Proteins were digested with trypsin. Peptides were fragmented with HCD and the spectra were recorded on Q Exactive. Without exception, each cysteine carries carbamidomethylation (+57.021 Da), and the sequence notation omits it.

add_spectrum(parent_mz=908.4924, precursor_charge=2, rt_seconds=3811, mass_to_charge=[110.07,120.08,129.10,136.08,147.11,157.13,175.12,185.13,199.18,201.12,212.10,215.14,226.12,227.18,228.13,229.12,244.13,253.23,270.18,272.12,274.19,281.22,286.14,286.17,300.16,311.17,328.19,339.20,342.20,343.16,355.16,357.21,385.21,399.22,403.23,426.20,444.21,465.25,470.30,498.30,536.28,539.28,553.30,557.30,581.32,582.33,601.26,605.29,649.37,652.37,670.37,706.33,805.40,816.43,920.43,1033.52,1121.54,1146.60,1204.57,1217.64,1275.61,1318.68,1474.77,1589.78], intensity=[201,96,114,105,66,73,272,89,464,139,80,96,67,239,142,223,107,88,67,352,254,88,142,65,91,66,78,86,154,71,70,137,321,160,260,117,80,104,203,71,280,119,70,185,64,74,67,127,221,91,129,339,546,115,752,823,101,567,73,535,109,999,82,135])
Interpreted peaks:
- internal AL-CO, 157.13
- y1, 175.12
- internal AL, 185.13
- a2, 199.18
- internal VT, 201.12
- b2, 227.18
- internal LD, 229.12
- internal DGV, 272.12
- y2, 274.19
- internal LDG, 286.14
- internal TAL, 286.17
- internal LDV, 328.19
- b3, 342.20
- internal LDGV, 385.21
- b4, 399.22
- y3, 403.23
- a5, 470.30
- b5, 498.30
- y5, 605.29
- b7-H2O, 652.37
- b7, 670.37
- y6, 706.33
- y7, 805.40
- y8, 920.43
- y9, 1033.52
- y10, 1146.60
- y11, 1217.64
- y12, 1318.68
- y14, 1474.77
Interpretation: LLDGVTALLDVTSDEVR, secure, 99%
PTMs: none; Elemental formula: C78H134N20O29; Theoretical neutral mass: 1814.9626 Da; Precursor mass error: +4.2 ppm; Bonds covered: 14 of 16; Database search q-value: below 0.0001; Observed mass: 1814.970 Da